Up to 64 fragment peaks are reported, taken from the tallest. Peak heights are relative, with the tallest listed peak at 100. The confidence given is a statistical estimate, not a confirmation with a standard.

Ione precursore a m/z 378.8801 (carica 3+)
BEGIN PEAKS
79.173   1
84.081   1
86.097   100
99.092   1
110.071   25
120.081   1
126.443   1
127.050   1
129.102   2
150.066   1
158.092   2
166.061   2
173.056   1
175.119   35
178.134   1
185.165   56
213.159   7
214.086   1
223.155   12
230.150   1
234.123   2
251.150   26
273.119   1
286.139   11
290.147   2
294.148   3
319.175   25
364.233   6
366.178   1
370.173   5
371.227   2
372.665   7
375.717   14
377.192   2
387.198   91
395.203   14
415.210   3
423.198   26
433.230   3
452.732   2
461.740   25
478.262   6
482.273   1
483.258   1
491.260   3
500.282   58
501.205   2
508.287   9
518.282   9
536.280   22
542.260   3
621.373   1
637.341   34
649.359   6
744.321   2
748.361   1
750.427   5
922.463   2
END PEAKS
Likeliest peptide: VIGDLHIPDR 0.99
Error: -0.7 ppm | Bond coverage: 9 of 9 | Protein: Vacuolar protein sorting-associated protein 29 (SMACR_02505, A0A8S8ZA87) | Taxon: Sordaria macrospora | Measured neutral mass: 1133.618 Da | Peptide ends: one end was not made by the enzyme
Explained peaks:
| m/z | ion |
|---|---|
| 175.12 | y1 |
| 290.15 | y2 |
| 387.20 | y3 |
| 500.28 | y4 |
| 637.34 | y5 |
| 319.18 | y5 2+ |
| 750.43 | y6 |
| 375.72 | y6 2+ |
| 433.23 | y7 2+ |
| 461.74 | y8 2+ |
| 518.28 | y9 2+ |
| 213.16 | b2 |
| 158.09 | y1-NH3 |
| 273.12 | y2-NH3 |
| 370.17 | y3-NH3 |
| 482.27 | y4-H2O |
| 483.26 | y4-NH3 |
| 452.73 | y8-H2O 2+ |
| 185.17 | a2 |
| 173.06 | internal-GD |
| 223.16 | internal-LH-CO |
| 251.15 | internal-LH |
| 286.14 | internal-IGD |
| 364.23 | internal-LHI |
| 366.18 | internal-DLH |
| 423.20 | internal-GDLH |
| 86.10 | imm(L/I) |
| 110.07 | imm(H) |

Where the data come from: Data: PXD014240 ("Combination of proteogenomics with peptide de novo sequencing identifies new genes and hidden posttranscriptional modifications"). The sample was sourced from Sordaria macrospora. The sample: strain: R19027 (wild type); genotype: wild type; genome: PRJNA391581; material: mycelium; time: 7 days; medium: BMM liquid medium; method: trypsin digestion, pH 8. The digesting enzyme was trypsin.